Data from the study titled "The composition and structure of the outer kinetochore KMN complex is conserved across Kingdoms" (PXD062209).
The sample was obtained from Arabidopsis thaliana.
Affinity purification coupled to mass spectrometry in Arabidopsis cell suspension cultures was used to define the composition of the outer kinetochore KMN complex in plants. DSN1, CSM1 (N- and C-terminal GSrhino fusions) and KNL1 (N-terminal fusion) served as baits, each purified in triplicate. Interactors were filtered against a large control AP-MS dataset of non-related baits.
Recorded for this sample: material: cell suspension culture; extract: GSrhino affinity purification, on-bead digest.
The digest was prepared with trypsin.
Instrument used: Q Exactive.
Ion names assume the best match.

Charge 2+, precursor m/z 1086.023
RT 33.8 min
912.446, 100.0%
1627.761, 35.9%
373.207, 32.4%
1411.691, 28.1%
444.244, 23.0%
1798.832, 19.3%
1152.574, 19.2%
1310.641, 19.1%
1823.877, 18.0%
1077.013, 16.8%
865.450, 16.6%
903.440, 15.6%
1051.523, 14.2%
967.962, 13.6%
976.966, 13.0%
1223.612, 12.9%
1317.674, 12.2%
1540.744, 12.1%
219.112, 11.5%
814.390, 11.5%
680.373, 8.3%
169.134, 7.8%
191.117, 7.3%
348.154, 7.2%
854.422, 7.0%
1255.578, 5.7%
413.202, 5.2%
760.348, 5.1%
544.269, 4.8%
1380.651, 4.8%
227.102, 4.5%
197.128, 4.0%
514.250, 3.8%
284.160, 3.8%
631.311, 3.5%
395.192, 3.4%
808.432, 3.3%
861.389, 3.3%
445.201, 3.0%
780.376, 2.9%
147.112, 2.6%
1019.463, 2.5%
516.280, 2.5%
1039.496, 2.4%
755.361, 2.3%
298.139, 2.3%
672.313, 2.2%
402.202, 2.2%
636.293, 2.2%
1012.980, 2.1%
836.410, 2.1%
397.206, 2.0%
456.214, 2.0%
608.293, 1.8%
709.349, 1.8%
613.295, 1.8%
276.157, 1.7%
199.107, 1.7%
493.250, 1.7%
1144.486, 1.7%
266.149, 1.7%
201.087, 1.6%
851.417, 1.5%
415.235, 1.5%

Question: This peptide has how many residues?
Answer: Number of residues: 20.

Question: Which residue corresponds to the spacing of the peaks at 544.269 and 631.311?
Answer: The separation is 87.042, consistent with serine (S) at residue mass 87.032.

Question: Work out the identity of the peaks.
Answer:
147.112: y1
169.134: PV-28 internal
191.117: a2
197.128: PV internal
199.107: EP-28 internal
201.087: AE internal
219.112: b2
227.102: EP internal
266.149: PVS-18 internal
276.157: y2
284.160: PVS internal
298.139: AEP internal
348.154: b3
373.207: y3
397.206: AEPV internal
413.202: EPVS internal
444.244: y4
445.201: b4
514.250: PVSET internal
516.280: a5
544.269: b5
613.295: b6-18
631.311: b6
680.373: y6
760.348: b7
808.432: y7
814.390: y15^2+
861.389: b8
865.450: y8
903.440: y17-18^2+
912.446: y17^2+
967.962: y18-18^2+
976.966: y18^2+
1019.463: b10
1051.523: y9
1077.013: precursor-18^2+
1152.574: y10
1223.612: y11
1310.641: y12
1411.691: y13
1540.744: y14
1627.761: y15
1798.832: b17
1823.877: y17

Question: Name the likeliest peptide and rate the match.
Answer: FAEPVSETSATWGQHVAPEK 99%

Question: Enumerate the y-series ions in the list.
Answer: y1, y2, y3, y4, y6, y7, y8, y9, y10, y11, y12, y13, y14, y15, y17 and y18.

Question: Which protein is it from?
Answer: Protein MODIFIER OF SNC1 1 (MOS1, Q9SB63), residues 155 to 174 (shared; other genes: 4).